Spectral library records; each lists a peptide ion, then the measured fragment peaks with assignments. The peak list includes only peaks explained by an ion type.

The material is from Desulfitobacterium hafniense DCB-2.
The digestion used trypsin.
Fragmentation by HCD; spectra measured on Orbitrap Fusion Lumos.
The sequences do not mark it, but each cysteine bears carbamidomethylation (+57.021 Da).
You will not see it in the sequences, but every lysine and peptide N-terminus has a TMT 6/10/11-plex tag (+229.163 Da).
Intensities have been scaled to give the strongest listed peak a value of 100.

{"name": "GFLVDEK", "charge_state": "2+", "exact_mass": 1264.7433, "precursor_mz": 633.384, "peaks": [[102.056, 2, "imm. E"], [120.082, 9, "imm. F"], [230.172, 100, "cleaved tag"], [259.198, 8, "a1"], [261.161, 2, "int FL"], [287.194, 27, "b1"], [376.279, 33, "y1"], [406.269, 29, "a2"], [434.264, 50, "b2"], [487.312, 5, "y2-H2O"], [505.323, 60, "y2"], [519.354, 20, "a3"], [547.349, 47, "b3"], [603.323, 2, "y3-NH3"], [618.422, 8, "a4"], [620.350, 26, "y3"], [624.379, 3, "parent-H2O²⁺"], [646.418, 24, "b4"], [719.419, 22, "y4"], [761.445, 53, "b5"], [832.504, 14, "y5"], [862.494, 5, "a6"], [890.489, 14, "b6"], [979.574, 7, "y6"]]}
Confidence: 0.99

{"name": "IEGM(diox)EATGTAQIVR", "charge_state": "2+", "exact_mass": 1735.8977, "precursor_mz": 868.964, "peaks": [[158.094, 7, "y1-NH3"], [175.120, 39, "y1"], [200.104, 6, "int AQ"], [230.172, 100, "cleaved tag"], [257.163, 9, "y2-NH3"], [274.190, 7, "y2"], [315.262, 25, "a1"], [332.094, 9, "int EGM(diox)-H2O"], [343.257, 25, "b1"], [350.104, 7, "int EGM(diox)"], [387.274, 5, "y3"], [444.305, 8, "a2"], [472.301, 20, "b2"], [529.323, 8, "b3"], [586.372, 5, "y5"], [692.354, 14, "b4"], [744.442, 5, "y7"], [793.401, 9, "a5"], [821.397, 22, "b5"], [845.490, 4, "y8"], [846.494, 4, "y8 iso1"], [892.434, 20, "b6"], [916.526, 11, "y9"], [917.530, 12, "y9 iso1"], [993.482, 8, "b7"], [994.484, 10, "b7 iso1"], [1050.504, 8, "b8"], [1051.507, 9, "b8 iso1"], [1133.541, 5, "b9-H2O"], [1134.544, 6, "b9-H2O iso1"], [1151.554, 6, "b9"], [1222.592, 10, "b10"], [1223.592, 14, "b10 iso1"], [1265.622, 13, "y12"], [1350.648, 6, "b11"], [1394.664, 7, "y13"]]}
Confidence: 0.90

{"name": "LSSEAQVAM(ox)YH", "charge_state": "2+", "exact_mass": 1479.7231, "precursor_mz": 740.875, "peaks": [[101.072, 3, "imm. Q"], [110.072, 44, "imm. H"], [136.077, 15, "imm. Y"], [156.078, 93, "y1"], [200.105, 4, "int AQ"], [230.172, 26, "cleaved tag"], [299.174, 2, "int AQV"], [301.132, 10, "y2-H2O"], [315.262, 7, "a1"], [319.143, 21, "y2"], [343.257, 14, "b1"], [375.156, 2, "int SSEA"], [402.181, 7, "y3-CH4SO"], [402.295, 2, "a2"], [430.291, 8, "b2"], [466.179, 4, "y3"], [473.217, 4, "y4-CH4SO"], [489.327, 3, "a3"], [499.311, 3, "b3-H2O"], [517.323, 7, "b3"], [537.217, 3, "y4"], [618.371, 12, "a4"], [628.355, 3, "b4-H2O"], [646.366, 59, "b4"], [689.408, 6, "a5"], [699.391, 3, "b5-H2O"], [708.876, 3, "parent-CH4SO²⁺"], [717.403, 44, "b5"], [817.468, 24, "a6"], [827.452, 4, "b6-H2O"], [845.463, 100, "b6"], [916.536, 13, "a7"], [927.508, 2, "b7-NH3"], [944.531, 33, "b7"], [987.574, 2, "a8"], [998.547, 3, "b8-NH3"], [1015.569, 32, "b8"], [1098.606, 12, "b9-CH4SO"], [1162.608, 3, "b9"]]}
Confidence: 0.99

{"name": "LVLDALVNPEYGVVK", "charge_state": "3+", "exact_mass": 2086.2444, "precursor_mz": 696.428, "peaks": [[136.077, 20, "imm. Y"], [199.109, 18, "int PE-CO"], [227.104, 23, "int PE"], [230.172, 49, "cleaved tag"], [293.116, 17, "int EY"], [343.257, 22, "b1"], [376.280, 44, "y1"], [442.328, 14, "b2"], [475.349, 43, "y2"], [574.416, 10, "y3"], [631.440, 44, "y4"], [670.439, 45, "b4"], [741.477, 100, "b5"], [794.504, 31, "y5"], [826.569, 10, "a6"], [854.562, 62, "b6"], [953.633, 16, "b7"], [1020.604, 13, "y7"], [1067.680, 19, "b8"]]}
Confidence: 0.99

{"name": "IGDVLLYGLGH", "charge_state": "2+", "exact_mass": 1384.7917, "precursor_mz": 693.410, "peaks": [[110.072, 57, "imm. H"], [136.077, 42, "imm. Y"], [156.078, 86, "y1"], [213.100, 82, "y2"], [230.172, 51, "cleaved tag"], [515.308, 100, "b3"], [614.378, 41, "b4"], [727.461, 87, "b5"], [840.545, 34, "b6"], [1060.634, 69, "b8"]]}
Confidence: 0.99

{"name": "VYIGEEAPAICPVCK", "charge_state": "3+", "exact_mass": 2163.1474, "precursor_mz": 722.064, "peaks": [[102.056, 10, "imm. E"], [136.077, 11, "imm. Y"], [141.103, 12, "int AP-CO"], [169.099, 20, "int AP"], [169.135, 12, "int PV-CO"], [197.130, 7, "int PV"], [230.172, 100, "cleaved tag"], [282.183, 6, "int PAI"], [301.246, 12, "a1"], [329.242, 16, "b1"], [357.163, 6, "int CPV"], [376.279, 50, "y1"], [446.735, 7, "y5²⁺"], [492.309, 14, "b2"], [536.313, 37, "y2"], [605.393, 19, "b3"], [635.382, 13, "y3"], [662.415, 7, "b4"], [732.435, 51, "y4"], [791.457, 23, "b5"], [892.466, 17, "y5"], [920.501, 44, "b6"], [991.538, 49, "b7"], [1088.591, 5, "b8"], [1159.628, 21, "b9"]]}
Confidence: 0.99